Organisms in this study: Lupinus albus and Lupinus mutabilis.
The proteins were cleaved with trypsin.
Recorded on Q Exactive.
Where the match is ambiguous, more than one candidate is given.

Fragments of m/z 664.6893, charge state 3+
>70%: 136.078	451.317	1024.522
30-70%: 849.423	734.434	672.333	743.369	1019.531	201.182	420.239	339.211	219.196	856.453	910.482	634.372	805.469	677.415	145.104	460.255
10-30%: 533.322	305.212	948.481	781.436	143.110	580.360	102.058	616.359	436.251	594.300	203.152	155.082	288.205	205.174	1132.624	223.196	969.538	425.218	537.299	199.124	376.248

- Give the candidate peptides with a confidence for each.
  [iTRAQ8plex]-DITFENYAGPEK[iTRAQ8plex]
Match probability: 0.99

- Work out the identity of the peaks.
  y1 +K[iTRAQ8plex] = 451.32 | y2 +E = 580.36 | y3 +P = 677.42 | y3++ = 339.21 | y4 +G = 734.43 | y5 +A = 805.47 | b1 +[iTRAQ8plex]-D = 420.24 | b2 +I = 533.32 | b3 +T = 634.37 | b4 +F = 781.44 | b5 +E = 910.48 | b6 +N = 1024.52 | b3-H2O = 616.36 | int. GP = 155.08 | Y immonium = 136.08 | tag ion = 305.21

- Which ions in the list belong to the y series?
  y1, y2, y3, y4 and y5.

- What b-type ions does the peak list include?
  b1, b2, b3, b4, b5 and b6.